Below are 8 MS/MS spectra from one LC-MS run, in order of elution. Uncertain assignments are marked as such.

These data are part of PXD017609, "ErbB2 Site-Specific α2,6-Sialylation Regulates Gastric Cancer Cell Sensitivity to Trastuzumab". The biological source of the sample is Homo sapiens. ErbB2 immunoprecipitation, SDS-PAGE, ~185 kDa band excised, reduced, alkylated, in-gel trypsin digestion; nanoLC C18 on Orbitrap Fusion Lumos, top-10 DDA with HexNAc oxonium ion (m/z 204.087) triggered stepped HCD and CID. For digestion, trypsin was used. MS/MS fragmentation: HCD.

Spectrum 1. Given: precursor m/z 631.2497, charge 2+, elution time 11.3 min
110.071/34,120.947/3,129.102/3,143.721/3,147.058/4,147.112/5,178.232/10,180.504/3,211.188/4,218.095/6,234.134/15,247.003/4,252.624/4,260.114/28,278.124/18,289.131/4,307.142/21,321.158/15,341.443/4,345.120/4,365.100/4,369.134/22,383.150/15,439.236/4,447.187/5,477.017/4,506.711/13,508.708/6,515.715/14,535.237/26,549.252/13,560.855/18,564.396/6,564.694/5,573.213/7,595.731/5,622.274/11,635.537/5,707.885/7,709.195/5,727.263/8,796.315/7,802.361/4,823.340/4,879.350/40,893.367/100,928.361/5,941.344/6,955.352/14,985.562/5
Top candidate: AC[Carbamidomethyl]HPC[Propionamide]SPMC[Carbamidomethyl]K
Reliability: 0.90
Share of listed intensity explained: 51%
Source protein: Receptor tyrosine-protein kinase erbB-2 (ERBB2, P04626)
Assignments:
y1+	147.112
y2+	307.142
y4+	535.237
y5+	622.274
y6+	796.315
y7+	893.367
y7++	447.187
y8++	515.715
y9++	595.731
b3+	369.134
b6+	727.263
b8+	955.352
y1-H2O+	129.102
y2-H2O+	289.131
y8-H2O++	506.711
imm. H	110.071

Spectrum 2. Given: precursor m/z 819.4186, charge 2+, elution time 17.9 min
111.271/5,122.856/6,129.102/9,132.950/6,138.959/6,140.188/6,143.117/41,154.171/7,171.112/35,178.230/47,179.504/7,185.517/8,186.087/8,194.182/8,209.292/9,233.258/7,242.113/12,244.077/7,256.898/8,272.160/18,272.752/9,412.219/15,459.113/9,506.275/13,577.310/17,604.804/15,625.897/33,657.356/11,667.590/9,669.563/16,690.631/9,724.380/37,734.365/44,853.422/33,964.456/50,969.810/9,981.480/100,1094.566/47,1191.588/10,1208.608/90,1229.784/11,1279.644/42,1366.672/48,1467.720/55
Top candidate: AVTSANIQEFAGC[Carbamidomethyl]K[Methyl]K
Reliability: 0.55
Alternative assignments: AVTSANIQEFAGC[Carbamidomethyl]KK[Methyl] (confidence 0.35)
Same sequence; the site is what is uncertain.
Source protein: Receptor tyrosine-protein kinase erbB-2 (ERBB2, P04626)
Assignments, assuming the first:
y4+	506.275
y5+	577.310
y6+	724.380
y7+	853.422
y8+	981.480
y9+	1094.566
y10+	1208.608
y10++	604.804
y11+	1279.644
y12+	1366.672
y13+	1467.720
y13++	734.365
b2+	171.112
b3+	272.160
b7+	657.356
y1-H2O+	129.102
y8-NH3+	964.456
y10-NH3+	1191.588
b5-H2O+	412.219
a2+	143.117
internal-AN	186.087

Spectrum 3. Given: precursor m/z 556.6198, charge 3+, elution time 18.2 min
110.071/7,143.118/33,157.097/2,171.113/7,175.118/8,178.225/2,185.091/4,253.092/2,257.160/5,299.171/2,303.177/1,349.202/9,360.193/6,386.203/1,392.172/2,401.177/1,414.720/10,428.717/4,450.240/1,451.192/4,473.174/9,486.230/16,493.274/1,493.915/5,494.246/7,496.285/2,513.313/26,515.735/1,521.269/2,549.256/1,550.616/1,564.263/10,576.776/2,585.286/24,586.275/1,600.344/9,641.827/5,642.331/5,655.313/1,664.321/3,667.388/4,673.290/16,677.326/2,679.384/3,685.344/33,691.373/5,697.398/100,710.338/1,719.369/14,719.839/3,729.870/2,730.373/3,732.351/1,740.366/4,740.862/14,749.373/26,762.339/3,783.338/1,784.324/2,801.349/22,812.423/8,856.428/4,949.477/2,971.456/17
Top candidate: no confident match

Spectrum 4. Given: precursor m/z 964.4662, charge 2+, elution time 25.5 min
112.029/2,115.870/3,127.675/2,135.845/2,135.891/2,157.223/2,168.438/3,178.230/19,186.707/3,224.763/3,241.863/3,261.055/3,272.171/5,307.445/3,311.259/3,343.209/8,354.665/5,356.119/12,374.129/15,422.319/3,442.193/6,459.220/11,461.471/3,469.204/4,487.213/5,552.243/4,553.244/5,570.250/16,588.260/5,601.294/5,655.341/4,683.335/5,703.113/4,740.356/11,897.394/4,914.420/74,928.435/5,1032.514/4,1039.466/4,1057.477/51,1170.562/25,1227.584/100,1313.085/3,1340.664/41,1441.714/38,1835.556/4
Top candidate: SGGGDLTLGLE[Methyl]PSEEEAPR
Reliability: 0.90
Share of listed intensity explained: 81%
Source protein: Receptor tyrosine-protein kinase erbB-2 (ERBB2, P04626)
Assignments:
y2+	272.171
y3+	343.209
y5+	601.294
y8+	914.420
y9+	1057.477
y10+	1170.562
y11+	1227.584
y12+	1340.664
y13+	1441.714
b5+	374.129
b6+	487.213
b7+	588.260
y8-NH3+	897.394
y9-H2O+	1039.466
b5-H2O+	356.119
b6-H2O+	469.204
b7-H2O+	570.250
b8-H2O+	683.335
b9-H2O+	740.356
a6+	459.220

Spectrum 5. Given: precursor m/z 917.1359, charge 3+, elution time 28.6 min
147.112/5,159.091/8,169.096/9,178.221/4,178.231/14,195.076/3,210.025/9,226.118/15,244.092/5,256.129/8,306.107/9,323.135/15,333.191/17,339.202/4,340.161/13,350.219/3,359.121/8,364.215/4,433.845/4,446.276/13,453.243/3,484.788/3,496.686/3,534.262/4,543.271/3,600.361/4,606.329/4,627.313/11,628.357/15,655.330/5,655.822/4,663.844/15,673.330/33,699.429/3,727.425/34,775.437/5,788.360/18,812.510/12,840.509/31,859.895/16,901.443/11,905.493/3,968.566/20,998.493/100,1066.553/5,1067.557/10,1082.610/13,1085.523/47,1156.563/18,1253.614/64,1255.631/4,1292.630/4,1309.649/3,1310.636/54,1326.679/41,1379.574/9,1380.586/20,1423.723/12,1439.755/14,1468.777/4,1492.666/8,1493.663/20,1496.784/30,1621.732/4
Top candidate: PQRFVVIQNEDLGPASPLDSTFYR
Reliability: 0.99
Share of listed intensity explained: 74%
Source protein: Receptor tyrosine-protein kinase erbB-2 (ERBB2, P04626)
Peptide ends: one end was not made by the enzyme
Assignments:
y5+	673.330
y6+	788.360
y7+	901.443
y8+	998.493
y9+	1085.523
y9++	543.271
y10+	1156.563
y11+	1253.614
y11++	627.313
y12+	1310.636
y12++	655.822
y13+	1423.723
b2+	226.118
b5+	628.357
b6+	727.425
b6++	364.215
b7+	840.509
b8+	968.566
b8++	484.788
b9+	1082.610
b10++	606.329
b11+	1326.679
b11++	663.844
b12+	1439.755
b13+	1496.784
y9-H2O++	534.262
y12-H2O+	1292.630
b11-NH3+	1309.649
a5+	600.361
a6+	699.429
a7+	812.510
internal-PA	169.096
internal-NE	244.092
internal-PAS	256.129
internal-LGPA	339.202
internal-NED	359.121

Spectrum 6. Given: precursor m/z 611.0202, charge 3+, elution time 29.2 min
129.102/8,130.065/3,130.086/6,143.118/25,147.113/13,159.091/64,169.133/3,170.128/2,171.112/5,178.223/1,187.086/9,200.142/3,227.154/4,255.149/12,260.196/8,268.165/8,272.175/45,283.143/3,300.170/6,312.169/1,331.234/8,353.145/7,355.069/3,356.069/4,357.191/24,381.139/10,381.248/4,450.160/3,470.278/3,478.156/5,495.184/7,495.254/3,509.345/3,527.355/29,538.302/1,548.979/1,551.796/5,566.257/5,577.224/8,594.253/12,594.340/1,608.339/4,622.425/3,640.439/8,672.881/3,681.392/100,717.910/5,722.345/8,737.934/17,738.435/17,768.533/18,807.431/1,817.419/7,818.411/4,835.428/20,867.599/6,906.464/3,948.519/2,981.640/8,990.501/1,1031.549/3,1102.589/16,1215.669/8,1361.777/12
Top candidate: GIWIPD[Dehydrated]GENVKIPVAIK
Reliability: 0.60
Alternative assignments: GIWIPDGE[Dehydrated]NVKIPVAIK (confidence 0.25); none of these (confidence 0.15)
Same sequence; the site is what is uncertain.
Source protein: Receptor tyrosine-protein kinase erbB-2 (ERBB2, P04626)
Assignments, assuming the first:
y1+	147.113
y2+	260.196
y3+	331.234
y5+	527.355
y6+	640.439
y7+	768.533
y8+	867.599
y9+	981.640
y13+	1361.777
y13++	681.392
y14++	737.934
b2+	171.112
b3+	357.191
b4+	470.278
y1-H2O+	129.102
y1-NH3+	130.086
y13-NH3++	672.881
a2+	143.118
internal-PVA	268.165
internal-IW-CO	272.175
internal-IW	300.170
internal-PD[Dehydrated]GE	381.139
internal-IPVA	381.248
internal-PD[Dehydrated]GEN	495.184
internal-PD[Dehydrated]GENV	594.253
imm. W	159.091
y14++ M+1	738.435

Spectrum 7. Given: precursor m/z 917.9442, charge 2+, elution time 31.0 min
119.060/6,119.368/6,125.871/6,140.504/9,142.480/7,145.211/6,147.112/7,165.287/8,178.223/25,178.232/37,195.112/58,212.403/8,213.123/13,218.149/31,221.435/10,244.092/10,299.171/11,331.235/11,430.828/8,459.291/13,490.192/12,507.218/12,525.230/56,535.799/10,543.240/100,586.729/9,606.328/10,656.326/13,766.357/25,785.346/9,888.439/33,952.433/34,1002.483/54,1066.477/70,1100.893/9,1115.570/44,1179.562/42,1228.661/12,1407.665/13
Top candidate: [Acetyl]-LGSQDLLNWC[Carbamidomethyl]M[Oxidation]QIAK
Reliability: 0.85
Alternative assignments: none of these (confidence 0.15)
Share of listed intensity explained: 75%
Source protein: Receptor tyrosine-protein kinase erbB-2 (ERBB2, P04626)
Assignments:
y1+	147.112
y2+	218.149
y3+	331.235
y4+	459.291
y5+	606.328
y6+	766.357
y7+	952.433
y8+	1066.477
y9+	1179.562
y11+	1407.665
b2+	213.123
b5+	543.240
b6+	656.326
y7-CH4SO+	888.439
y8-CH4SO+	1002.483
y9-CH4SO+	1115.570
b2-H2O+	195.112
b5-H2O+	525.230
internal-QD	244.092

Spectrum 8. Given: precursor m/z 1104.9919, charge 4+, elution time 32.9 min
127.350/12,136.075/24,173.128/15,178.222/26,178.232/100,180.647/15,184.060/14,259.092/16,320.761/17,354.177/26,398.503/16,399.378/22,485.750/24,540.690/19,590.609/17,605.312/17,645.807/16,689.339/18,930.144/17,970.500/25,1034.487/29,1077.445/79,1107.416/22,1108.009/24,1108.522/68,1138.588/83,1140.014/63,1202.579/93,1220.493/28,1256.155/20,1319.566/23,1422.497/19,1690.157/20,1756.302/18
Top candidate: SLLEDDDM[Oxidation]GDLVDAEEYLVPQQGFFC[Carbamidomethyl]PDPAPGAGGM[Oxidation]VHHR
Reliability: 0.20
Alternative assignments: SLLEDDDM[Oxidation]GDLVDAEEYLVPQQGFFC[Carbamidomethyl]PDPAP[Oxidation]GAGGMVHHR (confidence 0.15); none of these (confidence 0.65)
Same sequence; the site is what is uncertain.
Assignments, assuming the first:
y10+	1034.487
y12+	1202.579
y21++	1140.014
b10+	1107.416
b11+	1220.493
b12+	1319.566
y10-CH4SO+	970.500
y12-CH4SO+	1138.588
y21-CH4SO++	1108.009
a2+	173.128
internal-PQQ	354.177
imm. Y	136.075